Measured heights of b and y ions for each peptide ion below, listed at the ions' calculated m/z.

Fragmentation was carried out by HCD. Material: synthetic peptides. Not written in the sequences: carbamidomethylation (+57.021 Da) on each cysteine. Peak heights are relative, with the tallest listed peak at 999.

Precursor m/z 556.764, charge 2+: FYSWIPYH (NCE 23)
156.077 120 y_1
311.139 400 b_2
319.140 10 y_2
398.171 120 b_3
401.698 30 y_6++
416.193 549 y_3
483.229 30 y_7++
529.277 210 y_4
584.250 40 b_4
697.334 40 b_5
715.356 160 y_5
802.388 999 y_6
965.452 80 y_7

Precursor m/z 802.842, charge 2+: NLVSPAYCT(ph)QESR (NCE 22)
175.119 140 y_1
228.134 470 b_2
262.151 50 y_2
327.203 759 b_3
391.194 30 y_3
414.235 460 b_4
519.252 30 y_4
582.325 40 b_6
596.229 480 y_9++
639.745 440 y_10++
689.279 390 y_11++
700.266 40 y_5
745.388 90 b_7
745.821 50 y_12++
860.297 90 y_6
905.419 30 b_8
1023.360 120 y_7
1094.397 130 y_8
1191.450 919 y_9
1278.482 999 y_10
1343.534 20 b_11
1377.550 240 y_11

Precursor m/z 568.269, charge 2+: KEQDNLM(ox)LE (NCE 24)
148.060 410 y_1
261.145 999 y_2
364.682 110 b_6++
386.203 50 b_3
408.180 180 y_3
438.200 769 b_7++
494.742 120 b_8++
501.230 40 b_4
521.264 40 y_4
615.273 70 b_5
635.307 10 y_5
728.357 350 b_6
875.393 949 b_7
878.392 10 y_7
988.477 270 b_8

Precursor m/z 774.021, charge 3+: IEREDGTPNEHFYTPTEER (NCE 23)
175.119 40 y_1
304.162 350 y_2
571.260 60 b_10++
590.275 320 y_9++
631.305 340 y_5
639.789 979 b_11++
643.305 270 b_5
713.323 999 b_12++
732.352 300 y_6
760.344 230 y_12++
794.855 400 b_13++
801.374 200 b_7
839.379 440 y_14++
845.379 330 b_14++
895.416 739 y_7
1008.950 430 b_17++
1042.484 480 y_8
1073.472 110 b_18++
1141.512 210 b_10

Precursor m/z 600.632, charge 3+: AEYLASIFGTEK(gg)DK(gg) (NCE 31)
131.081 20 y_1++
201.087 999 b_2
261.156 350 y_1
364.150 490 b_3
376.183 290 y_2
424.709 70 y_5++
453.220 20 y_6++
477.234 130 b_4
526.754 180 y_7++
548.271 90 b_5
583.296 90 y_8++
618.321 490 y_3
626.812 50 y_9++
635.304 100 b_6
662.331 130 y_10++
718.873 30 y_11++
747.363 230 y_4
800.404 50 y_12++
848.411 290 y_5
905.432 849 y_6
1052.501 689 y_7
1165.585 90 y_8
1252.617 100 y_9
1323.654 110 y_10

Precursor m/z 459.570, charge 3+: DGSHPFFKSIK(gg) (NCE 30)
173.056 310 b_2
260.088 70 b_3
261.156 569 y_1
374.240 100 y_2
397.147 999 b_4
461.272 50 y_3
490.782 90 y_7++
494.199 80 b_5
502.235 140 b_9++
558.777 210 b_10++
602.827 949 y_9++
631.338 100 y_10++
641.268 310 b_6
736.435 50 y_5
788.336 460 b_7
916.431 150 b_8
980.556 100 y_7
1003.463 50 b_9
1116.547 70 b_10

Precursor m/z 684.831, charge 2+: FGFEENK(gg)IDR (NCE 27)
175.119 280 y_1
205.097 320 b_2
290.146 310 y_2
352.166 260 b_3
403.230 370 y_3
481.208 210 b_4
509.252 100 y_7++
582.786 739 y_8++
610.251 70 b_5
611.297 490 y_9++
645.368 250 y_4
759.411 659 y_5
888.453 999 y_6
966.432 130 b_7
1017.496 909 y_7
1079.516 110 b_8
1164.564 200 y_8
1194.543 120 b_9
1221.586 260 y_9

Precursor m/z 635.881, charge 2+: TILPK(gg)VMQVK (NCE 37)
147.113 300 y_1
215.139 909 b_2
246.181 90 y_2
374.240 30 y_3
472.273 999 y_7++
505.280 240 y_4
528.815 110 y_8++
604.349 260 y_5
846.487 160 y_6
943.539 819 y_7
1056.623 200 y_8

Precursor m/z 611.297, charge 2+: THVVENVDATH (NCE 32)
156.077 410 y_1
239.114 999 b_2
257.124 180 y_2
328.162 120 y_3
338.182 509 b_3
437.251 80 b_4
443.188 120 y_4
542.257 40 y_5
560.773 130 y_10++
566.293 60 b_5
656.300 110 y_6
680.336 50 b_6
779.405 60 b_7
785.342 140 y_7
884.411 360 y_8
894.432 60 b_8
965.469 140 b_9
983.479 380 y_9
1066.516 40 b_10